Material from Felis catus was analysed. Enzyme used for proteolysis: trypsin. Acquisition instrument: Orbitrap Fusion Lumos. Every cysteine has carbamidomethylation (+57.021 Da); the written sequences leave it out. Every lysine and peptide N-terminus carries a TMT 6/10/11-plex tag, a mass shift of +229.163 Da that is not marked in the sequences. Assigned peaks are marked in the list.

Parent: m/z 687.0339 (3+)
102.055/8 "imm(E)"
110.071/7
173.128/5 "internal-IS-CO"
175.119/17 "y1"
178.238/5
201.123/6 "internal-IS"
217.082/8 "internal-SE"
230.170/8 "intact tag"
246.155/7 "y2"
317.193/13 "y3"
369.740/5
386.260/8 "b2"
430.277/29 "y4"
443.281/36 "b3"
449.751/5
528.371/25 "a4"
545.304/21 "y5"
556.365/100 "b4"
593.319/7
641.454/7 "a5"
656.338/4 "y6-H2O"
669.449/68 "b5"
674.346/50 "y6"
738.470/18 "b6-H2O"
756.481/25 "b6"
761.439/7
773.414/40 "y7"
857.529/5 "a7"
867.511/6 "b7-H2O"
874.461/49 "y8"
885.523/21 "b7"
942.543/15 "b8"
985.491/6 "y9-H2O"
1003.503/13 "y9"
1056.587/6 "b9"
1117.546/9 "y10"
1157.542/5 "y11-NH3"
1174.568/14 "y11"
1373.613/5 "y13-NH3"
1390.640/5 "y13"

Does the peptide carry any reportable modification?
No, nothing to report.

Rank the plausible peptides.
1. GVGIISEGNETVEDIAAR - 0.99

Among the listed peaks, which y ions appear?
y1, y2, y3, y4, y5, y6, y7, y8, y9, y10, y11 and y13.

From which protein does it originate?
Sodium/potassium-transporting ATPase subunit alpha (ATP1A1, A0ABI8A2Q4), residues 660 to 677; number of other genes with the same peptide: 2.